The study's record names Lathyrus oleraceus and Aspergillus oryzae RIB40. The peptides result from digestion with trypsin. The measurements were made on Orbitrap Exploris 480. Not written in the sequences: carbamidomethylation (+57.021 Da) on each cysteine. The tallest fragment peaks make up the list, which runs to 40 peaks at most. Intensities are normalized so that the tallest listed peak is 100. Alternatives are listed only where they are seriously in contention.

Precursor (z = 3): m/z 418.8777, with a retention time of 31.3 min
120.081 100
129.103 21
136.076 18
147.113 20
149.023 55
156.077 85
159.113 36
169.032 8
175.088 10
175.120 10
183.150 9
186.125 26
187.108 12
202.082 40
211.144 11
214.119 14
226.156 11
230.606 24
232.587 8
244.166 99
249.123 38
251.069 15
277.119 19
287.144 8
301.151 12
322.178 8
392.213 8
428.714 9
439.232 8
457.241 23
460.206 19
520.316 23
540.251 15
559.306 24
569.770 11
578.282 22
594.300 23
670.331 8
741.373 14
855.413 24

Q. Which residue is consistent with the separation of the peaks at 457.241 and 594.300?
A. For a gap of 137.059, the match is histidine (H), with residue mass 137.059.

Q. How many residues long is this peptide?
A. 11 residues.

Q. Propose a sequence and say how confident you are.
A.
1. VSNVNFHSTLH, confident, 99%

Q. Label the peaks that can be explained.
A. {"imm F": 120.081, "y1": 156.077, "a2": 159.113, "b2": 187.108, "b3": 301.151, "y4-H2O": 439.232, "y4": 457.241, "y10-NH3 2+": 569.770, "y10 2+": 578.282, "y5": 594.300, "y6": 741.373, "y7": 855.413}

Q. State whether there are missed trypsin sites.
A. No.

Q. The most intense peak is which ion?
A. Peak at m/z 120.081, assigned imm F: the immonium ion of phenylalanine.